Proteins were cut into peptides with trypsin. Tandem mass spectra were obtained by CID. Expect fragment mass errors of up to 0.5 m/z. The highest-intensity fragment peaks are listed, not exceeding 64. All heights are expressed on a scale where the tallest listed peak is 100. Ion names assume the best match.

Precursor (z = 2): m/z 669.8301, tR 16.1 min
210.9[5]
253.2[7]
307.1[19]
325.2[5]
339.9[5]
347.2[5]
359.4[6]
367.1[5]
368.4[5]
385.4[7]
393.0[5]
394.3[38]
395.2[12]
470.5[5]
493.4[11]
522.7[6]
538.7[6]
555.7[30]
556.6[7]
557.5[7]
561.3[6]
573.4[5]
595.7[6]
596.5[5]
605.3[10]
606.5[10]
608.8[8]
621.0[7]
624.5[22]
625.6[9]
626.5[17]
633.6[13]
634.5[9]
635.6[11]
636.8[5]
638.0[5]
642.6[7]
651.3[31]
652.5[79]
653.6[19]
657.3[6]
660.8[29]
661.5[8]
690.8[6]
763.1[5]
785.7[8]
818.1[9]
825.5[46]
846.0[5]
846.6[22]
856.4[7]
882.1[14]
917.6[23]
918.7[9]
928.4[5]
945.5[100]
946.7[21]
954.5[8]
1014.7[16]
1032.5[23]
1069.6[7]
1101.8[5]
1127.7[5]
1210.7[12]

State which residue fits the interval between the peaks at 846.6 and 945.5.
The gap amounts to 98.9; the matching residue is valine (V) at residue mass 99.1.

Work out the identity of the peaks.
b2-NH3: 253.2
y2: 307.1
b3-NH3: 368.4
b3: 385.4
y3: 394.3
y3 isotope: 395.2
y4: 493.4
b5: 573.4
p-H2O^2: 660.8
b7: 846.6
a8: 917.6
b8-NH3: 928.4
b8: 945.5
y8: 954.5
b9-H2O: 1014.7
b9: 1032.5
y9: 1069.6

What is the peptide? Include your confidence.
1) LRDSTC[Carbamidomethyl]LVSC[Carbamidomethyl]K (prob. 99%)